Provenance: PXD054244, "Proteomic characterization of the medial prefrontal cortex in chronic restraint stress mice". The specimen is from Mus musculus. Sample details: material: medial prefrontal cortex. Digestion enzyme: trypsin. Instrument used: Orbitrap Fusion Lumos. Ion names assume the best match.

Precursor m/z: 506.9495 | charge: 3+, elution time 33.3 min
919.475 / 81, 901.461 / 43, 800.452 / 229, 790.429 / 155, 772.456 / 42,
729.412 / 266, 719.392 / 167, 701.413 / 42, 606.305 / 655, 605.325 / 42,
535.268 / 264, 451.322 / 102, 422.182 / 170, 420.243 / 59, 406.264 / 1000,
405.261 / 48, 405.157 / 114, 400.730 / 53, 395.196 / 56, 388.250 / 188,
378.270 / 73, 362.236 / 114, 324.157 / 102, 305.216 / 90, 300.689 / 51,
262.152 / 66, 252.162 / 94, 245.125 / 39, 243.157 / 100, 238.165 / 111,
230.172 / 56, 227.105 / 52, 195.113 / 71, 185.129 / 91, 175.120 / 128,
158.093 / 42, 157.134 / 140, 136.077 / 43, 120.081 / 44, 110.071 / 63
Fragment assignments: 175.120 -> y1 | 262.152 -> y2 | 422.182 -> y3 | 535.268 -> y4 | 606.305 -> y5 | 719.392 -> y6 | 790.429 -> y7 | 919.475 -> y8 | 406.264 -> b1 | 729.412 -> b4 | 800.452 -> b5 | 158.093 -> y1-NH3 | 245.125 -> y2-NH3 | 405.157 -> y3-NH3 | 901.461 -> y8-H2O | 378.270 -> a1 | 701.413 -> a4 | 772.456 -> a5 | 157.134 -> internal AI-CO | 185.129 -> internal AI | 195.113 -> internal PP | 227.105 -> internal PE | 324.157 -> internal PPE | 395.196 -> internal PPEA | 305.216 -> whole tag
Proposed peptide: [TMTpro]-TPPEAIALC[Carbamidomethyl]SR
Probability: 0.99
Close rivals: none in contention
Molecular formula: C59[13C]7H112N16[15N]2O20S
Precursor mass error: +4.6 ppm
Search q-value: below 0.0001
Taxon: Mus musculus
Precursor neutral mass: 1517.827 Da
Residues the ladder does not order: none